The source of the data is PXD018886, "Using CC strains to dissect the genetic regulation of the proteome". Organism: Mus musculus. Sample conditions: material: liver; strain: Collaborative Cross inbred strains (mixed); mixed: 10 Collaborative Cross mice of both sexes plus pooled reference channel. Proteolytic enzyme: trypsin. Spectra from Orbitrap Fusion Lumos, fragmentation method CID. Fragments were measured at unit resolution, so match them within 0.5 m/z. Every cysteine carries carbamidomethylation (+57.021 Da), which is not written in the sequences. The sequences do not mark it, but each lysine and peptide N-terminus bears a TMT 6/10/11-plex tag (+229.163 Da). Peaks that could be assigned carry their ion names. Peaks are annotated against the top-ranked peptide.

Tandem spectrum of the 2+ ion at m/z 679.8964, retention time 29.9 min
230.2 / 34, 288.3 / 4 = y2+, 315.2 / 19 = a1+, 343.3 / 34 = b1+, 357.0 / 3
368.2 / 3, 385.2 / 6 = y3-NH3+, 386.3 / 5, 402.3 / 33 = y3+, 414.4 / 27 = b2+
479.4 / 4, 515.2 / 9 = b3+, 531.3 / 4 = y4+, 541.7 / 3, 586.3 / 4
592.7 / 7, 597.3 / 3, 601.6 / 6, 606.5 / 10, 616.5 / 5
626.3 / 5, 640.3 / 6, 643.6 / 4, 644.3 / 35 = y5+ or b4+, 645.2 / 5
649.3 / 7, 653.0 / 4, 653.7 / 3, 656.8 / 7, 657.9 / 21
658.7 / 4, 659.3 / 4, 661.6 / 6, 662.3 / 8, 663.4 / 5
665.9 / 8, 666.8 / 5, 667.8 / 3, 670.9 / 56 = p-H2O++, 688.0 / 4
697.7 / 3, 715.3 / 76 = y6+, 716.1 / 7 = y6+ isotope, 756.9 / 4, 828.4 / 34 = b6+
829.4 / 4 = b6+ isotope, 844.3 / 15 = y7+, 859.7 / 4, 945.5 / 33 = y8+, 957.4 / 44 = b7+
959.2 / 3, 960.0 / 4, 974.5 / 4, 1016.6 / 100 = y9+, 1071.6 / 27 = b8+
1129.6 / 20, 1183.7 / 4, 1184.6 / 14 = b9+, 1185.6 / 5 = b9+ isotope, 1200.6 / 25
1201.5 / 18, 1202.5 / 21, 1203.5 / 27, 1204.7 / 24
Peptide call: IATEAIENIR
P(correct): 0.99
Mods: only the fixed ones | Chemical formula: C56[13C]4H104N15[15N]O19 | Monoisotopic mass: 1357.7768 Da | Backbone bonds with an ion: 8 of 9 | Organism: Mus musculus | Residues the ladder does not order: A5-I6